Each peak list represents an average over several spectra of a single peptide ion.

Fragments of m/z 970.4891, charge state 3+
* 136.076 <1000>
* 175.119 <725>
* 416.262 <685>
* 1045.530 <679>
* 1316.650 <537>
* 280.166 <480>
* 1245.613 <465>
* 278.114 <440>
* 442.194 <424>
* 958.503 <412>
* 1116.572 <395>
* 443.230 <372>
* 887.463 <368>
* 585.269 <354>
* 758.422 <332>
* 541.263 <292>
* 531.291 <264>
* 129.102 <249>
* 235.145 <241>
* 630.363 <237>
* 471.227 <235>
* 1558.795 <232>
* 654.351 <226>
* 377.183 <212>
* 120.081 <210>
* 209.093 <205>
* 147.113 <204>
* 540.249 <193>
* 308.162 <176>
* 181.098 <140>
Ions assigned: 175.119 -> y1 +R, 416.262 -> y4 +AAV, 531.291 -> y5 +D, 630.363 -> y6 +V, 758.422 -> y7 +Q, 887.463 -> y8 +E, 958.503 -> y9 +A, 1045.530 -> y10 +S, 1116.572 -> y11 +A, 1245.613 -> y12 +E, 1316.650 -> y13 +A, 1558.795 -> y15 +EI, 209.093 -> b2 +Q(-17.03)P, 308.162 -> b3 +V, 471.227 -> b4 +Y, 585.269 -> b5 +N, 181.098 -> a2, 280.166 -> a3, 443.230 -> a4, 278.114 -> YN internal, 377.183 -> VYN internal, 442.194 -> PATGD internal, 541.263 -> PATGDV internal, 136.076 -> imm(Y)
Peptide: Q(-17.03)PVYNPATGDVLLEIAEASAEQVDAAVR
Confidence: 99%
Alternatives: n/a
Modifications: cyclisation to pyroglutamate on Q1; Elemental formula: C127H201N33O45; Calculated mass: 2908.4454 Da

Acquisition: organism=Escherichia coli. MS/MS fragmentation: HCD.